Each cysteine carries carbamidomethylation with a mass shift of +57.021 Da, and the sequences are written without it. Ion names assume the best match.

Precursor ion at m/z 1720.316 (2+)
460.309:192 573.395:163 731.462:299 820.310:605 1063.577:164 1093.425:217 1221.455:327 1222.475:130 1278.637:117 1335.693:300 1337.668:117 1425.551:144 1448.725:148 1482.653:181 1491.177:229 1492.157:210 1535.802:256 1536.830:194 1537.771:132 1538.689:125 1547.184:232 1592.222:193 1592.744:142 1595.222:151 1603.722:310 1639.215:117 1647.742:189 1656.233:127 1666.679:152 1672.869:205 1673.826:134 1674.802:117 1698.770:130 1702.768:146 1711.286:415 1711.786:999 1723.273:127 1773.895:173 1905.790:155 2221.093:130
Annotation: 460.309 [y4] | 573.395 [y5 +L] | 731.462 [y7 +GT] | 1063.577 [y11] | 1335.693 [y15] | 1535.802 [y17 +SL] | 1672.869 [y18 +H] | 1773.895 [y19 +T] | 820.310 [b7] | 1093.425 [b9 +CL] | 1425.551 [b12 +QGF] | 1547.184 [b30(2+)] | 1603.722 [b31(2+) +L] | 1647.742 [y32-17(2+)] | 1538.689 [b30-17(2+)] | 1595.222 [b31-17(2+)] | 1711.286 [parent-18(2+)] | 1711.786 [parent-17(2+)]
Sequences that fit:
1. KEAESCDCLQGFQLTHSLGGGTGSGMGTLLLSK - 0.45
2. KEAESCDCLQGFQLTHSLGGGTGSGMGTLLISK - 0.45
These differ only by I and L, which have the same mass.
Observed mass: 3438.617 Da

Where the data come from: The biological material was derived from Homo sapiens. Sample conditions: extract: whole proteome; method: triplex SILAC (light/medium/heavy), basic reversed-phase fractionation, Q Exactive; silac mix: light lenalidomide 1 uM, medium lenalidomide 10 uM, heavy DMSO; fraction: 20. Digestion was done with trypsin. How were the ions fragmented? By HCD.